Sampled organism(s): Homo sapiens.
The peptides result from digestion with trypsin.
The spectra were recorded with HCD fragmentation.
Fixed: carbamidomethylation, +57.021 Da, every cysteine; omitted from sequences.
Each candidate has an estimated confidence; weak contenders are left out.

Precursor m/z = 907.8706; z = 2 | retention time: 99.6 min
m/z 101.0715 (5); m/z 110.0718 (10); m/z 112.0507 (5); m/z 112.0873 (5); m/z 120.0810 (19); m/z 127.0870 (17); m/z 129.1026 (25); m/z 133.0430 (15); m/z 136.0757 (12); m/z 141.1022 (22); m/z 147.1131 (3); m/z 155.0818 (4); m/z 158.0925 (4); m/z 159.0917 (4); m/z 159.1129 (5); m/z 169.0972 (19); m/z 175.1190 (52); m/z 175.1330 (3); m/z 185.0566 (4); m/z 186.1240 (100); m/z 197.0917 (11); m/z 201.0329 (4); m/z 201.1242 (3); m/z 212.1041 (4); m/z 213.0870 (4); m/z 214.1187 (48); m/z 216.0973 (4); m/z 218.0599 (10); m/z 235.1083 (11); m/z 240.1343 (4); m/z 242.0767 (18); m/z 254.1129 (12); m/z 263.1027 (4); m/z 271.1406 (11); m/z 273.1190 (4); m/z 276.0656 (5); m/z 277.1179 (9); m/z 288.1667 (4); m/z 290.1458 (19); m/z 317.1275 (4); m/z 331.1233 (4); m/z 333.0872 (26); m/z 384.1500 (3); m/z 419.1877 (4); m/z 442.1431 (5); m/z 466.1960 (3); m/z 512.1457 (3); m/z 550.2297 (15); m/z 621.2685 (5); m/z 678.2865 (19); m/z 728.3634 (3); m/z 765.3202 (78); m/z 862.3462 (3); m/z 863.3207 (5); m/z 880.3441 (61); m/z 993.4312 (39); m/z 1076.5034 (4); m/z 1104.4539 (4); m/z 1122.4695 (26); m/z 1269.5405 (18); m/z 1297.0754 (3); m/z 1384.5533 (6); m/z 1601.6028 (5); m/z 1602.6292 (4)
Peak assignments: 175.1190 (y1 +R), 290.1458 (y2 +D), 419.1877 (y3 +E), 550.2297 (y4 +M), 621.2685 (y5 +A), 678.2865 (y6 +G), 765.3202 (y7 +S), 880.3441 (y8 +D), 993.4312 (y9 +I), 1122.4695 (y10 +E), 1269.5405 (y11 +F), 1384.5533 (y12 +D), 214.1187 (b2 +NV), 271.1406 (b3 +G), 158.0925 (y1-17), 273.1190 (y2-17), 863.3207 (y8-17), 1104.4539 (y10-18), 197.0917 (b2-17), 254.1129 (b3-17), 186.1240 (a2), 216.0973 (int. SGA), 218.0599 (int. GC), 235.1083 (int. DF-28), 263.1027 (int. DF), 276.0656 (int. CD), 277.1179 (int. FE), 317.1275 (int. VGC), 331.1233 (int. DSGA), 333.0872 (int. GCD), 112.0873 (imm. R-17), 120.0810 (imm. F), 133.0430 (imm. C(cam))
Peptide: NVGCDFEIDSGAMEDR (0.99)
Molecular formula: C72H111N21O30S2 | Monoisotopic mass: 1813.7247 Da | Precursor error: +1.1 ppm | Taxon: Homo sapiens